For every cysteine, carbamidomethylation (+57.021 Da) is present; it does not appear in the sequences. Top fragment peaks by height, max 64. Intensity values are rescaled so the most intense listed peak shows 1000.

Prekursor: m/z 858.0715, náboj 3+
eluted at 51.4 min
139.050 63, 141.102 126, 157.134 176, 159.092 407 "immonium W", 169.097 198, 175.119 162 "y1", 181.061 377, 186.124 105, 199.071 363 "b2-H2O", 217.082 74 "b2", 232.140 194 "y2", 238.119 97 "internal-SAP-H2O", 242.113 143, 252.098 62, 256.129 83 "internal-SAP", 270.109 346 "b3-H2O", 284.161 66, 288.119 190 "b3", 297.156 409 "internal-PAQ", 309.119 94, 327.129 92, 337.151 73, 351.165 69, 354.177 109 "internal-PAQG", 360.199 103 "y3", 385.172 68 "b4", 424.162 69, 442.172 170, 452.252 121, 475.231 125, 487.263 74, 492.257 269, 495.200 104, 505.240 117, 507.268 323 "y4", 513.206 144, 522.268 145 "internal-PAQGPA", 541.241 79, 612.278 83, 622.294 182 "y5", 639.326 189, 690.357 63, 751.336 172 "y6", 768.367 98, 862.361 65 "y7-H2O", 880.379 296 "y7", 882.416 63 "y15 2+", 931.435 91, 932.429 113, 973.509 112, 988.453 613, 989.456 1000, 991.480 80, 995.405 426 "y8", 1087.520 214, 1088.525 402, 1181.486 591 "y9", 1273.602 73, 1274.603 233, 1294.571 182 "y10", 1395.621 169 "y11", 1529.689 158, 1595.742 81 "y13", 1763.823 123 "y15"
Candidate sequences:
  [+42.0106]-SSAPAQGPAPASLTLWDEEDFQGR (secure)
Chemical formula: C112H166N30O40
Theoretical neutral mass: 2571.1878 Da
Matched intensity: 46%
Cleavages seen: 16 of 23
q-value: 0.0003
Observed mass: 2571.193 Da
Stretches of unproven order: S1-S2, A5-A9, P10-A11, S12-L13

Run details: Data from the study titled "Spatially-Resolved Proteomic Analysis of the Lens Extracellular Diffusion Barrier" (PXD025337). The sample is from Bos taurus. Laser capture microdissection of three cortical regions; soluble and insoluble fractions prepared; reduction, alkylation, Lys-C/trypsin digestion; LC-MS/MS on Q Exactive Plus. Recorded for this sample: material: lens cortex (laser capture microdissected). Proteins were digested with trypsin. Fragmentation by HCD; spectra measured on Q Exactive Plus.